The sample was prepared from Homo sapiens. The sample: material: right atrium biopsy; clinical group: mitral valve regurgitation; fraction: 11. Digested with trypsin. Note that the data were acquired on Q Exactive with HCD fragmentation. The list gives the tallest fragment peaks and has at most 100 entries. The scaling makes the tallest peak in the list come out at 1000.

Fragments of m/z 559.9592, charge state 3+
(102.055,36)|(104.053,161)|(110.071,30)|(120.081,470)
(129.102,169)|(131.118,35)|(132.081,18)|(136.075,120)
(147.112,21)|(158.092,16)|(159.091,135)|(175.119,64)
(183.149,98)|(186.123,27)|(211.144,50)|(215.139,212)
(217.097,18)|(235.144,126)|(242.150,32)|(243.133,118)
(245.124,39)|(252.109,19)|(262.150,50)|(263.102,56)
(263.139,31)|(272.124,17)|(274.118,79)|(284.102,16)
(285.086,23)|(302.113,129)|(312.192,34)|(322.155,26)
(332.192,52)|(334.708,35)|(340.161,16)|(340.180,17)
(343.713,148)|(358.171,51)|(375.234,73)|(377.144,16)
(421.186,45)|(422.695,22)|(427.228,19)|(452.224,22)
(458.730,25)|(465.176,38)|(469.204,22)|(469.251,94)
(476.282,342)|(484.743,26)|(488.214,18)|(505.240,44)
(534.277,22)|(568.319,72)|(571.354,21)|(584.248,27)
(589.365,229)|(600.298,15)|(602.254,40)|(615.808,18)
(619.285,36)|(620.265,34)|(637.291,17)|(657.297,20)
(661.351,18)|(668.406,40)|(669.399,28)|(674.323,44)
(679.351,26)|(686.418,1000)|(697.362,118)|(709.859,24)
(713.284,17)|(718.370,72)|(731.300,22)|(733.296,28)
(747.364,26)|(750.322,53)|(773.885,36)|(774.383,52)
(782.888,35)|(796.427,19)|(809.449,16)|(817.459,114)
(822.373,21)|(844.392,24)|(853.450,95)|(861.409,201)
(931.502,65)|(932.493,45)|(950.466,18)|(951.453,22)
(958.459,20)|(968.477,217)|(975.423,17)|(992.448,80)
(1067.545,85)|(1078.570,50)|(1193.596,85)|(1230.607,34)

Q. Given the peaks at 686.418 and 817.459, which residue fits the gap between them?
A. The residue matching the gap of 131.041 is methionine (M), residue mass 131.040.

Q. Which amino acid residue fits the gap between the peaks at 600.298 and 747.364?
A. The gap amounts to 147.066; the matching residue is phenylalanine (F) at residue mass 147.068.

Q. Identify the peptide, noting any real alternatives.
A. LQ[Deamidated]GGKDFNMPLTISR
Conf.: high

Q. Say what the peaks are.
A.
686.418: y6
120.081: Imm-F
476.282: y4
589.365: y5
215.139: a2
861.409: b8
104.053: Imm-M
343.713: y6++
243.133: b2
817.459: y7
183.149: int. PL-CO
1193.596: y10
992.448: b9
375.234: y3
718.370: y13++
931.502: y8
175.119: y1
263.102: int. DF
774.383: y14-NH3++
358.171: int. GGKD
1078.570: y9
262.150: y2
211.144: int. PL
505.240: int. KDFN
668.406: y6-H2O
245.124: y2-NH3
773.885: y14-H2O++
782.888: y14++
334.708: y6-H2O++
312.192: int. PLT
186.123: int. GK
747.364: b7
709.859: y13-NH3++
422.695: b8-NH3++
571.354: y5-H2O
488.214: b9-NH3++
661.351: y11++
975.423: b9-NH3
158.092: y1-NH3
377.144: int. DFN
600.298: b6

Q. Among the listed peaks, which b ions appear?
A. b2, b6, b7, b8 and b9.

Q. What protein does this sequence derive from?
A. LIM domain-binding protein 3 (LDB3, O75112), residues 17 to 31.